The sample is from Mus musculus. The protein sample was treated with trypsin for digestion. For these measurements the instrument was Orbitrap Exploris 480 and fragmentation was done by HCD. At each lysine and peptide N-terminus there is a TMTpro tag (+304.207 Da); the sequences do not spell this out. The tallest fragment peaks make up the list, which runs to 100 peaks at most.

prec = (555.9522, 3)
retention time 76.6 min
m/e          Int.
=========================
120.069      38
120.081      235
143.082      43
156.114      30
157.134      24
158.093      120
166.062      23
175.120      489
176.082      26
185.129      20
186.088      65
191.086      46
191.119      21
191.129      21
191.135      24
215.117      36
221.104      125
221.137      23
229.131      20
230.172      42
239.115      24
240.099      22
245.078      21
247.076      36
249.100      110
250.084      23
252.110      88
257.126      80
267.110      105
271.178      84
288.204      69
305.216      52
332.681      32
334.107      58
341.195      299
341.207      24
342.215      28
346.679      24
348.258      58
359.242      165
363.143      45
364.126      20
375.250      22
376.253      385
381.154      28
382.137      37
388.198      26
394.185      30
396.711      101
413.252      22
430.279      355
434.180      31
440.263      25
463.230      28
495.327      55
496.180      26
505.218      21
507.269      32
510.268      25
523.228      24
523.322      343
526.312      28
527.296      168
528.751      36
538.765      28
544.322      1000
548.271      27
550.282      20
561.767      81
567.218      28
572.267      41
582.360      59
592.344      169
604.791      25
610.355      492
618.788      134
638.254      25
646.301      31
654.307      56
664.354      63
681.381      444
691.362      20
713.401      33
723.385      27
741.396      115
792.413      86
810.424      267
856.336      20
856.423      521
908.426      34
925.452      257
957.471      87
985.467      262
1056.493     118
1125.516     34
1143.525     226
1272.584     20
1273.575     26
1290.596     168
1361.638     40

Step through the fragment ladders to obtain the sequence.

Precursor record: m/z 555.9522 | charge 3+ | neutral mass 1664.835 Da.

y fragments, read from the C-terminus, starting with one water and one proton (19.018):
y1 175.120: +156.102 = R
y2 288.204: +113.084 = L/I
y3 359.242: +71.038 = A
y4 430.279: +71.037 = A
y5 544.322: +114.043 = N
y6 681.381: +137.059 = H
y7 810.424: +129.043 = E
y8 925.452: +115.028 = D
y9 1056.493: +131.041 = M
y10 1143.525: +87.032 = S
y11 1290.596: +147.071 = F
Between the last y ion and the whole peptide (MH+): 375.25 = A with the terminal +304.21

b series (read from the N-terminus; start 1.007, a proton):
b1 376.253: +375.246 = A with the terminal +304.21
b2 523.322: +147.069 = F
b3 610.355: +87.033 = S
b4 741.396: +131.041 = M
b5 856.423: +115.027 = D
b6 985.467: +129.044 = E

The peptide AFSMDEHNAALR is the match, with a theoretical mass of 1664.827 Da. These steps cannot tell L from I.

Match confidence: 0.99
Peak labels: imm F (120.081), internal AA (143.082), internal AL-28 (157.134), y1-17 (158.093), y1 (175.120), internal AL (185.129), internal NA (186.088), internal EH-28 (239.115), internal DE (245.078), internal MD (247.076), internal EH-18 (249.100), internal HN (252.110), internal NAA (257.126), internal EH (267.110), y2-17 (271.178), y2 (288.204), intact tag (305.216), y6-17^2+ (332.681), internal SMD (334.107), y6^2+ (341.195), y3-17 (342.215), a1 (348.258), y3 (359.242), internal EHN-18 (363.143), internal DEH-18 (364.126), b1 (376.253), internal EHN (381.154), internal DEH (382.137), internal HNAA (394.185), y7-18^2+ (396.711), y4-17 (413.252), y4 (430.279), y8^2+ (463.230), a2 (495.327), internal DEHN (496.180), b2 (523.322), y5-17 (527.296), y9^2+ (528.751), y5 (544.322), prec-17^3+ (550.282), b7^2+ (561.767), y10^2+ (572.267), a3 (582.360), b3-18 (592.344), b3 (610.355), b8^2+ (618.788), b9^2+ (654.307), y6-17 (664.354), y6 (681.381), a4 (713.401), b4-18 (723.385), b4 (741.396), y7-18 (792.413), y7 (810.424), b5 (856.423), y8-17 (908.426), y8 (925.452), a6 (957.471), b6 (985.467), y9 (1056.493), y10-18 (1125.516), y10 (1143.525), y11-18 (1272.584), y11-17 (1273.575), y11 (1290.596)